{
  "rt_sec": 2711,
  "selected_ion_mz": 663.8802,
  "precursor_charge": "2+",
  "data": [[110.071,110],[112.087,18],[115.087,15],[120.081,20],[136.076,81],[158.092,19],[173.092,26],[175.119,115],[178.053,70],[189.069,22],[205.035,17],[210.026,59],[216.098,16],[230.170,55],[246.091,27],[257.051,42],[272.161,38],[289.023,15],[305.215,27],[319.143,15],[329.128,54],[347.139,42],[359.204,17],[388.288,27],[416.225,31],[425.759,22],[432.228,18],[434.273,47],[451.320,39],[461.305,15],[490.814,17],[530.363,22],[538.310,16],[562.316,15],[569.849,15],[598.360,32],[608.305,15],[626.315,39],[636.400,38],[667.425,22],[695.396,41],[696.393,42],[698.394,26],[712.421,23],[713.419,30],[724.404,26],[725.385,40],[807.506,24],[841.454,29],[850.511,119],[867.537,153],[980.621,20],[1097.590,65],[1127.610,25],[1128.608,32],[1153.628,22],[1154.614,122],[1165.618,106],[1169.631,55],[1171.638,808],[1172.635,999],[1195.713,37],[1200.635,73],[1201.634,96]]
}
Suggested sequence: MGGTLPK[TMTpro]YR
How sure: 99%
Modified residues: a TMTpro tag on K7
Calculated monoisotopic mass: 1325.7450 Da
Explained intensity: 20%
Bond coverage: 6 of 8
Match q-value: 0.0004
Precursor neutral mass: 1325.746 Da
Residues the ladder does not order: P6-Y8
Fragment annotation: imm. R-NH3 at 112.087, imm. Y at 136.076, y_1-NH3 at 158.092, y_1 at 175.119, b_2 at 189.069, b_3 at 246.091, tag ion at 305.215, a_4 at 319.143, b_4-H2O at 329.128, b_4 at 347.139, y_4-NH3^2 at 425.759, y_4^2 at 434.273, y_5^2 at 490.814, y_7^2 at 569.849, y_8^2 at 598.360, y_4-NH3 at 850.511, y_4 at 867.537, y_5 at 980.621, y_8 at 1195.713

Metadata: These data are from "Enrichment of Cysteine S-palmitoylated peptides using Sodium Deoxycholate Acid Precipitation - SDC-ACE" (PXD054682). The study covers Acyrthosiphon pisum and Mus musculus. Protease: trypsin. Fragmentation: HCD.